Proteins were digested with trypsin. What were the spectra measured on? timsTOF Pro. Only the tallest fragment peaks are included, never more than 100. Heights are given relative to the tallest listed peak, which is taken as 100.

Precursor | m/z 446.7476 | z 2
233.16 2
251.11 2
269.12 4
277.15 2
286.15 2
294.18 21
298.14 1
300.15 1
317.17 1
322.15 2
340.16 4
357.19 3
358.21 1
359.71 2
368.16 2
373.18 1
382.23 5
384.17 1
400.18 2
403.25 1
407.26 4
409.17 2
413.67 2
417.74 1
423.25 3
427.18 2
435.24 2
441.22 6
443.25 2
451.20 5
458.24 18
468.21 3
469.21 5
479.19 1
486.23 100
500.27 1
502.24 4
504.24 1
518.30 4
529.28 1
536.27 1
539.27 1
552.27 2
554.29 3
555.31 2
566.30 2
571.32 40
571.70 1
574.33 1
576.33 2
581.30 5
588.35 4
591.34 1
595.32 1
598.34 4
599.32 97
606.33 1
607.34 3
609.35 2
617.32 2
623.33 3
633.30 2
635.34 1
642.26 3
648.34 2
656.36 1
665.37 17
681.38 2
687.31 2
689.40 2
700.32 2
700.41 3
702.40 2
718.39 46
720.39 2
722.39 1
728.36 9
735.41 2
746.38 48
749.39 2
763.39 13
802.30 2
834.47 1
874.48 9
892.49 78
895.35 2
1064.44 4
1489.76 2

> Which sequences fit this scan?
ERAEIFK
Chance of being right: 98%
Close rivals: none

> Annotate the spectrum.
294.18 [y2+]; 407.26 [y3+]; 607.34 [y5+]; 382.23 [y6++]; 286.15 [b2+]; 357.19 [b3+]; 486.23 [b4+]; 599.32 [b5+]; 746.38 [b6+]; 277.15 [y2-NH3+]; 518.30 [y4-H2O+]; 269.12 [b2-NH3+]; 340.16 [b3-NH3+]; 469.21 [b4-NH3+]; 581.30 [b5-H2O+]; 728.36 [b6-H2O+]; 458.24 [a4+]; 571.32 [a5+]; 718.39 [a6+]; 892.49 [parent+]